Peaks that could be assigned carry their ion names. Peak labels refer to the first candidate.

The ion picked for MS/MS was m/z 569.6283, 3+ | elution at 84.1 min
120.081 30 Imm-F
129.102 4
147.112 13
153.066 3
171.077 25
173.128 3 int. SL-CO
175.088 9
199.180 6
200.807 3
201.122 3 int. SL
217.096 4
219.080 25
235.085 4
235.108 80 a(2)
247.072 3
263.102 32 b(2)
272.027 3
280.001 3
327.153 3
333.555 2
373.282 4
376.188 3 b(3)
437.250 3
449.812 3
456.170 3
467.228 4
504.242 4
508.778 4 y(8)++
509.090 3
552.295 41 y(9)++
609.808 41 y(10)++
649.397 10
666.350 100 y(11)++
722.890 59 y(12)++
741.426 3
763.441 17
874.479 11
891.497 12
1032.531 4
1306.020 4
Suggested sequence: DFIIDSLQVEESRR
Certainty: probable, 90%
Alternative assignments: none found
Calculated mass: 1705.8635 Da
Backbone bonds with an ion: 5 of 13
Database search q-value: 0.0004
Measured neutral mass: 1705.863 Da

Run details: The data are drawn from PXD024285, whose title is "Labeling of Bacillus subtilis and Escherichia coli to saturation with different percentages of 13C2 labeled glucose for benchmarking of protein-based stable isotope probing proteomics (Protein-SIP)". Species listed for the study: Escherichia coli and Bacillus subtilis subsp. subtilis 6051-HGW. Sample details: strain: ATCC 6051; material: cells; medium: Bacillus minimal medium with glucose; treatment: glucose-2-13C labeling; dose: 0% 13C2 glucose (natural abundance). The protein sample was treated with trypsin for digestion. Peptides were fragmented with HCD and the spectra were recorded on Q Exactive Plus.